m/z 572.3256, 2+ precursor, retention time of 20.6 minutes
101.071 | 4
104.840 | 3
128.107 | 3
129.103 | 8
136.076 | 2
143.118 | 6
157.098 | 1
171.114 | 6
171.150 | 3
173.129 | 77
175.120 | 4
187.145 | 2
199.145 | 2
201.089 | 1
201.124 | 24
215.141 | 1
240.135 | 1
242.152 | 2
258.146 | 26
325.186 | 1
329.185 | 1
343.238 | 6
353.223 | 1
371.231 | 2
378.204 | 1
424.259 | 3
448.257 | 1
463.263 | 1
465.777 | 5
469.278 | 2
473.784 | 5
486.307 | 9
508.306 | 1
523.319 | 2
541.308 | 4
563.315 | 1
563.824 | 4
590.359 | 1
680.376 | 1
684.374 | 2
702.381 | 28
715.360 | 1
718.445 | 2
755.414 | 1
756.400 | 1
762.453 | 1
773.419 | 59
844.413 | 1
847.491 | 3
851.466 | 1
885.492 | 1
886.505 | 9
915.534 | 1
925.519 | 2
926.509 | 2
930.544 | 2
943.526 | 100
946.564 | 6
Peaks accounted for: 175.120 = y1 | 486.307 = y4 | 702.381 = y6 | 773.419 = y7 | 886.505 = y8 | 943.526 = y9 | 201.124 = b2 | 258.146 = b3 | 371.231 = b4 | 469.278 = y4-NH3 | 684.374 = y6-H2O | 755.414 = y7-H2O | 756.400 = y7-NH3 | 378.204 = y7-H2O(2+) | 925.519 = y9-H2O | 463.263 = y9-H2O(2+) | 240.135 = b3-H2O | 353.223 = b4-H2O | 424.259 = b5-H2O | 173.129 = a2 | 343.238 = a4 | 563.315 = p-H2O(2+) | 129.103 = internal-VG-CO | 143.118 = internal-GL-CO | 157.098 = internal-VG | 171.114 = internal-GL | 187.145 = internal-LT-CO | 201.089 = internal-AE | 215.141 = internal-LT | 242.152 = internal-GLA
Rank 1: TVGLAESPLTR, probability 0.99
Molecular formula: C49H86N14O17; Intensity explained: 85%; Bond coverage: 6 of 10; Taxon: Acididesulfobacillus acetoxydans; Observed mass: 1142.637 Da; Order not fixed by the main ion series: T1-V2, E6-S7, P8-T10

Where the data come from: Origin (species): Acididesulfobacillus acetoxydans. Sample conditions: strain: DSM 29876; material: cells; medium: anoxic basal medium with glycerol and yeast extract; time: mid-exponential phase; treatment: sulfate as electron acceptor (20 mM sulfate). For digestion, trypsin was used. The peptide ions were fragmented by HCD; the mass spectrometer was Orbitrap Exploris 480.